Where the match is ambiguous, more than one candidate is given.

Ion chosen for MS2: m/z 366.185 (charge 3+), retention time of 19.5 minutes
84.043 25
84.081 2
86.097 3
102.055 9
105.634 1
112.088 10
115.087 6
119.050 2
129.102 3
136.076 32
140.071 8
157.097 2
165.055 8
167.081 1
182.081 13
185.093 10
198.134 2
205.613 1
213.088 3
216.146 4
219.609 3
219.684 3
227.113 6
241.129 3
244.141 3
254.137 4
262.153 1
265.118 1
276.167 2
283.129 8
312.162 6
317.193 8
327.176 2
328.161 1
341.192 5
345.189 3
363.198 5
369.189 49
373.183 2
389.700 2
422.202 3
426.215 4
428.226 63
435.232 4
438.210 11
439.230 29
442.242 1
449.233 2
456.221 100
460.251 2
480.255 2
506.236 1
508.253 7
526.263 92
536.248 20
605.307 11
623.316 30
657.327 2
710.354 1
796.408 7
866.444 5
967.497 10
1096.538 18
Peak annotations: 182.081: y1, 283.129: y2, 439.230: y3, 526.263: y4, 623.316: y5, 312.162: y5++, 710.354: y6, 866.444: y7, 967.497: y8, 265.118: y2-H2O, 422.202: y3-NH3, 508.253: y4-H2O, 605.307: y5-H2O, 213.088: b2-H2O, 369.189: b3-H2O, 456.221: b4-H2O, 796.408: b7-H2O, 449.233: b8-H2O++, 102.055: a1, 1096.538: p, 157.097: SP-CO internal, 167.081: SP-H2O internal, 185.093: SP internal, 216.146: RS-CO internal, 244.141: RS internal, 327.176: TRS-H2O internal, 341.192: RSP internal, 345.189: TRS internal, 428.226: RSPS internal, 442.242: TRSP internal, 84.043: E-H2O immonium, 112.088: R-NH3 immonium, 136.076: Y immonium
Top candidate: ETRSPSRTY [high, 99%]
Modified residues: none | Chemical formula: C45H73N15O17 | Theoretical neutral mass: 1095.5309 Da | Cleavages seen: 8 of 8 | Protein's organism: Homo sapiens | Precursor neutral mass: 1095.533 Da

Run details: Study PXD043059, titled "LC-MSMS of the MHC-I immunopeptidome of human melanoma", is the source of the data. The analysed material came from Homo sapiens. Experimental condition: extract: MHC class I immunoprecipitated peptides. Undigested sample; no protease applied. Note that the instrument was orbitrap.